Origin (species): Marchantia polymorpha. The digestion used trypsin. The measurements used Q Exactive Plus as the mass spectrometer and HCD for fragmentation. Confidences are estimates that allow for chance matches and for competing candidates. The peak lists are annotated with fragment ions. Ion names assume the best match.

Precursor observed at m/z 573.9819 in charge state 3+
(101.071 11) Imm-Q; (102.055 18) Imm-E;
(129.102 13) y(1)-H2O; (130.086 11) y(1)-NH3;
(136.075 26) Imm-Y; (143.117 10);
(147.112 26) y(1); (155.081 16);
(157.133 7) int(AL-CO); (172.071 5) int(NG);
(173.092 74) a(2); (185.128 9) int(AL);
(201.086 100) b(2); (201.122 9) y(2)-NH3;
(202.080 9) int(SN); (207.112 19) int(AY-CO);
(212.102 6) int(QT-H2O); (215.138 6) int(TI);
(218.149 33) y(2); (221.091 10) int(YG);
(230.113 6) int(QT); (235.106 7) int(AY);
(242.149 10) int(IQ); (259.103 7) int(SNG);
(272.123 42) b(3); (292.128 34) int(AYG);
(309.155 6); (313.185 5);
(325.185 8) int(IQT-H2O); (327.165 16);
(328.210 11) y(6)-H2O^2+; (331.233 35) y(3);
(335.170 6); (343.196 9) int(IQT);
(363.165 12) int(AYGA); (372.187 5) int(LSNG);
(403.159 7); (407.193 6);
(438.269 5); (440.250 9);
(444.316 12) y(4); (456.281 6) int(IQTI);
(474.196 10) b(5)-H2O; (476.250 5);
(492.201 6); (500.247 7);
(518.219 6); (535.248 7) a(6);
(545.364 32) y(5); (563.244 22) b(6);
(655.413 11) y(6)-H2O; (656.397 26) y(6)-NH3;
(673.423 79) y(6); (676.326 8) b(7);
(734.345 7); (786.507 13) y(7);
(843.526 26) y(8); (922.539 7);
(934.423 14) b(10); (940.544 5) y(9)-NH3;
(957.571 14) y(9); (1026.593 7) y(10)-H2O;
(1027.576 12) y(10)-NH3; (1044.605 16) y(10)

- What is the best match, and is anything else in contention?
  AEAYGALSNGIQTILAK, 0.99

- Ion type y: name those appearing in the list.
  y1, y2, y3, y4, y5, y6, y7, y8, y9 and y10.